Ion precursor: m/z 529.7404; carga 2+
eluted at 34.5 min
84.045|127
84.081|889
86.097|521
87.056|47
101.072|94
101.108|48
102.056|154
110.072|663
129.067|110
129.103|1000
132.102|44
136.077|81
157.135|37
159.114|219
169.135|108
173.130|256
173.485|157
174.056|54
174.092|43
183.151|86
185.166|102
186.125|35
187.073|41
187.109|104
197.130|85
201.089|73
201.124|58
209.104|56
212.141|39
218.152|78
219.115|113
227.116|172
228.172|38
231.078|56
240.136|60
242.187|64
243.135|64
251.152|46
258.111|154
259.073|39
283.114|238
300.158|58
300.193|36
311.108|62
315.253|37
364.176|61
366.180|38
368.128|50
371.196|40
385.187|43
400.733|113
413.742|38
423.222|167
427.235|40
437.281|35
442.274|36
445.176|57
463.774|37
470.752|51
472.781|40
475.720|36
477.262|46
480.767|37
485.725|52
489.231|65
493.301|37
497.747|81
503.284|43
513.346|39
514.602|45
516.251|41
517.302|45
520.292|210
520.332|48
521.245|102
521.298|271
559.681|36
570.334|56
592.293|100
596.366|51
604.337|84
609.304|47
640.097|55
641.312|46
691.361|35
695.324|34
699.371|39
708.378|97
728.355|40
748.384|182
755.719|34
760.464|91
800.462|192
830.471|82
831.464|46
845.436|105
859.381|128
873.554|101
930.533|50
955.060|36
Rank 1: M(ox)YGVDLHHA
Probability correct: 99%
Alternative assignments: n/a
Mods: oxidation on M1; Explained intensity: 23%; Residues the ladder does not order: M1-Y2, H8-A9
Peak annotations: 86.097 = L/I immonium | 110.072 = H immonium | 136.077 = Y immonium | 209.104 = y2-18 | 227.116 = y2 | 283.114 = a2 | 311.108 = b2 | 364.176 = y3 | 366.180 = int(DLH) | 368.128 = b3 | 477.262 = y4 | 497.747 = parent-64^2+ | 592.293 = y5 | 691.361 = y6 | 695.324 = b6 | 748.384 = y7

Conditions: Organism(s): Homo sapiens. Sample details: run type: fraction series; strain: SK-N-MC expressing HLA-A*02:01; material: cells; health: Ewing sarcoma; treatment: interferon gamma; dose: 100 IU/mL; time: 24 h; extract: HLA class I peptides (bb7.2 immunoprecipitation); fraction: 5. The peptides went into the measurement without being digested by a protease. Fragment spectra were generated by HCD and measured on Orbitrap Fusion.